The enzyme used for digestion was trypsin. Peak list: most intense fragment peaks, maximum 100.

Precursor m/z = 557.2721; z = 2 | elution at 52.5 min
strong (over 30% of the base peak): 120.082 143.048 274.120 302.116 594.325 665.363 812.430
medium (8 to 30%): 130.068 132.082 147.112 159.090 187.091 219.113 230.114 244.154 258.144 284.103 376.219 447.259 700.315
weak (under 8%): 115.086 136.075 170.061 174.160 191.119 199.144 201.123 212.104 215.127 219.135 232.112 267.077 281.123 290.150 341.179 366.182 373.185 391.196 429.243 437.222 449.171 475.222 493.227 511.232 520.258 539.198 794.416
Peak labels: 120.08 (imm(F)) | 147.11 (y1) | 159.09 (imm(W)) | 191.12 (int. FA-CO) | 212.10 (int. TQ-H2O) | 215.13 (y4-H2O²⁺) | 219.11 (int. FA) | 230.11 (int. TQ) | 258.14 (y2-NH3) | 274.12 (a2) | 284.10 (b2-H2O) | 290.15 (int. AFA) | 302.12 (b2) | 366.18 (int. FAF) | 376.22 (y3) | 391.20 (int. AFAT) | 429.24 (y4-H2O) | 437.22 (int. FAFA) | 447.26 (y4) | 594.33 (y5) | 665.36 (y6) | 794.42 (y7-H2O) | 812.43 (y7)
ID: DWFAFATQK
Reliability: 99%
PTMs: none
Chemical formula: C54H72N12O14
Theoretical neutral mass: 1112.5291 Da
Precursor error: +0.5 ppm
Intensity explained: 74%
Measured neutral mass: 1112.530 Da
Order taken from the database: D1-W2, T7-Q8